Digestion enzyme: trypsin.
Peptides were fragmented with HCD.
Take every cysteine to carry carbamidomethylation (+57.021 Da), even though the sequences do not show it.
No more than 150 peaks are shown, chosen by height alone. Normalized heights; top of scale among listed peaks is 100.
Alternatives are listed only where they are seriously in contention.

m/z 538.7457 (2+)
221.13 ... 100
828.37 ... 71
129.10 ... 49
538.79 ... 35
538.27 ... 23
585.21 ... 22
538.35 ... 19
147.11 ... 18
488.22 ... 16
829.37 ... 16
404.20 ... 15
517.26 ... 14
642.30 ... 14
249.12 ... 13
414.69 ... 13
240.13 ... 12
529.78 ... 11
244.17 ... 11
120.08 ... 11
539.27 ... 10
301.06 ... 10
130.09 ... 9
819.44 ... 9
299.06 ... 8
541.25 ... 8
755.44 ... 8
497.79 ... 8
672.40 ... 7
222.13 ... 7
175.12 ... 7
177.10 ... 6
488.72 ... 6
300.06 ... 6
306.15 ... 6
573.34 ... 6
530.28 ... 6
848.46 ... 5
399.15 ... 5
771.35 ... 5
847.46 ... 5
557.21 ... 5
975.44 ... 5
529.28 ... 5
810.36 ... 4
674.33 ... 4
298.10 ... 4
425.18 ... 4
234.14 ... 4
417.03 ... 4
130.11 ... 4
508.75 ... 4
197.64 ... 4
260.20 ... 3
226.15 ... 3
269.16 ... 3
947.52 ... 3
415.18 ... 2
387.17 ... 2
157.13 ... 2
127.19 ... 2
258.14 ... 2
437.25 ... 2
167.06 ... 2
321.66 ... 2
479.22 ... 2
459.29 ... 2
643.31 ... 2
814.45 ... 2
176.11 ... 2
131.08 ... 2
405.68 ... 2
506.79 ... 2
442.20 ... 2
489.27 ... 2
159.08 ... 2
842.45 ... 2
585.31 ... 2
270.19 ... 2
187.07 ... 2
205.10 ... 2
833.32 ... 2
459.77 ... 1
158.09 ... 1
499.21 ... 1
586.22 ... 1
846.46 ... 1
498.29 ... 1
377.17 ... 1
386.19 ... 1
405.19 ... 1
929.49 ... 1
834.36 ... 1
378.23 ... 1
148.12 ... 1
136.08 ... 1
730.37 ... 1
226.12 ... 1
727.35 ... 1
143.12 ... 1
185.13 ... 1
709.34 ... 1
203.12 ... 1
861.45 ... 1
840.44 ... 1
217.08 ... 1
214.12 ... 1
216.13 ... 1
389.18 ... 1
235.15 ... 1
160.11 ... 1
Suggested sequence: TFGETHCPK
ID confidence: 99%
Formula: C46H69N13O15S | Calculated mass: 1075.4757 Da | Intensity explained: 58% | Observed mass: 1075.477 Da | Order not shown by the fragments: none
Fragment assignments: {"147.11": "y1", "244.17": "y2", "404.20": "y3", "541.25": "y4", "642.30": "y5", "321.66": "y5²⁺", "771.35": "y6", "828.37": "y7", "414.69": "y7²⁺", "975.44": "y8", "488.22": "y8²⁺", "249.12": "b2", "306.15": "b3", "833.32": "b7", "129.10": "y1-H2O", "130.09": "y1-NH3", "226.15": "y2-H2O", "386.19": "y3-H2O", "387.17": "y3-NH3", "377.17": "y6-H2O²⁺", "810.36": "y7-H2O", "405.68": "y7-H2O²⁺", "479.22": "y8-H2O²⁺", "221.13": "a2", "159.08": "internal GE-CO", "177.10": "internal FG-CO", "187.07": "internal GE", "205.10": "internal FG", "298.10": "internal HC", "399.15": "internal THC", "425.18": "internal GETH", "120.08": "immonium F", "130.11": "y1-H2O 13C", "148.12": "y1 13C", "222.13": "a2 13C", "415.18": "y7²⁺ 13C", "488.72": "y8²⁺ 13C", "643.31": "y5 13C", "829.37": "y7 13C"}